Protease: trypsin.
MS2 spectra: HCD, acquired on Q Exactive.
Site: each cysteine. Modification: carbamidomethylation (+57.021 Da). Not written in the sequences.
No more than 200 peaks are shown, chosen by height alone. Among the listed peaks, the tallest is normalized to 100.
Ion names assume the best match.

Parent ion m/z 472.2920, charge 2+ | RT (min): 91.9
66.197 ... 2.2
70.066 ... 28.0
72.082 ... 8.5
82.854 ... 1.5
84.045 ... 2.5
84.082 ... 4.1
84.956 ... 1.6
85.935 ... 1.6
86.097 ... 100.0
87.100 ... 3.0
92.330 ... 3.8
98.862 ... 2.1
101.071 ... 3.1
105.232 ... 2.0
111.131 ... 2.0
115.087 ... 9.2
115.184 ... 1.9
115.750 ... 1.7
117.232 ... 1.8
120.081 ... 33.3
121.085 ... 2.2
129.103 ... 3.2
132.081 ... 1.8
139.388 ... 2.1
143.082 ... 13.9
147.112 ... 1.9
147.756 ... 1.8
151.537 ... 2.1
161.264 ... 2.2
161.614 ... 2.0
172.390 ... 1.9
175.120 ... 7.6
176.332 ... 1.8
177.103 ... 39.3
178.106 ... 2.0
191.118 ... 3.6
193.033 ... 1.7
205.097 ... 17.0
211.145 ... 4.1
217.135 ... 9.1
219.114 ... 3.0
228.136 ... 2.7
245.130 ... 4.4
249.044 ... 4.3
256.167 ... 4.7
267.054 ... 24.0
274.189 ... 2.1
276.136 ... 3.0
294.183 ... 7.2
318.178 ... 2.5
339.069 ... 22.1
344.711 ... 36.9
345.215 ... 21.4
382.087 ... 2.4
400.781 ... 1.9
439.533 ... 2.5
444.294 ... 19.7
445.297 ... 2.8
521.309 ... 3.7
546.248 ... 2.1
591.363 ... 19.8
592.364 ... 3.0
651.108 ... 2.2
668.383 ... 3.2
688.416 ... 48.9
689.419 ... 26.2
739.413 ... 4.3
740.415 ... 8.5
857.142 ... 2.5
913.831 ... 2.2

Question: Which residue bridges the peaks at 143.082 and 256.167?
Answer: Spacing 113.085 -> leucine or isoleucine (L/I), residue mass 113.084.

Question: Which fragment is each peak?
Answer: 175.120: y1+ +R, 274.189: y2+ +V, 444.294: y4+ +GL, 591.363: y5+ +F, 688.416: y6+ +P, 344.711: y6++, 143.082: b2+ +AA, 256.167: b3+ +L, 115.087: a2+, 211.145: int(LP), 217.135: int(PF-CO), 245.130: int(PF), 70.066: immonium P, 72.082: immonium V, 86.097: immonium L/I, 120.081: immonium F, 87.100: immonium L/I M+1, 121.085: immonium F M+1, 345.215: y6++ M+1, 445.297: y4+ M+1, 592.364: y5+ M+1, 689.419: y6+ M+1

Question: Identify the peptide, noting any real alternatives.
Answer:
1) AALPFGLVR: confident
Probable second peptide in the scan: GFAFVQFK, charge 2, m/z 472.26; its peaks: 147.112: y1+, 205.097: b2+, 276.136: b3+, 294.183: y2+, 521.309: y4+, 668.383: y5+, 739.413: y6+